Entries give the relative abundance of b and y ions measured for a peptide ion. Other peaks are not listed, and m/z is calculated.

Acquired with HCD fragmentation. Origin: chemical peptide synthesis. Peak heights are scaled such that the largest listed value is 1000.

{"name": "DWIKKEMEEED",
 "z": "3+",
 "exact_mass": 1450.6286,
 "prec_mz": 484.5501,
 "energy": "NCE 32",
 "data": [[134.045,1000,"y1"],[263.087,16,"y2"],[302.114,753,"b2"],[400.719,15,"b6^2+"],[415.198,68,"b3"],[466.239,39,"b7^2+"],[530.760,53,"b8^2+"],[543.293,19,"b4"],[575.768,24,"y9^2+"],[595.282,100,"b9^2+"],[659.803,56,"b10^2+"],[800.430,28,"b6"],[931.471,14,"b7"]]}

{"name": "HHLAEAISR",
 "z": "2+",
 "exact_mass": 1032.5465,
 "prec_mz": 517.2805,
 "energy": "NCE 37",
 "data": [[175.119,142,"y1"],[262.151,42,"y2"],[275.125,458,"b2"],[375.235,25,"y3"],[388.209,32,"b3"],[446.272,177,"y4"],[448.751,263,"y8^2+"],[459.246,9,"b4"],[575.315,99,"y5"],[588.289,8,"b5"],[646.352,658,"y6"],[659.326,28,"b6"],[759.436,1000,"y7"],[772.410,6,"b7"],[896.495,266,"y8"]]}

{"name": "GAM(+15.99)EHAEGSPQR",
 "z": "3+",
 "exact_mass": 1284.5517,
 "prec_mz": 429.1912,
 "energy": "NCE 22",
 "data": [[129.066,129,"b2"],[175.119,15,"y1"],[200.619,105,"y3^2+"],[244.135,12,"y4^2+"],[271.605,6,"b5^2+"],[276.101,22,"b3"],[303.178,13,"y2"],[307.124,16,"b6^2+"],[371.645,41,"b7^2+"],[372.685,5,"y7^2+"],[400.156,11,"b8^2+"],[400.230,223,"y3"],[405.144,3,"b4"],[441.215,65,"y8^2+"],[443.672,37,"b9^2+"],[487.262,27,"y4"],[505.736,128,"y9^2+"],[542.203,13,"b5"],[544.284,128,"y5"],[579.254,1000,"y10^2+"],[613.240,5,"b6"],[614.772,14,"y11^2+"],[673.326,39,"y6"],[742.282,18,"b7"],[744.363,33,"y7"],[799.304,19,"b8"],[881.422,4,"y8"],[886.336,19,"b9"]]}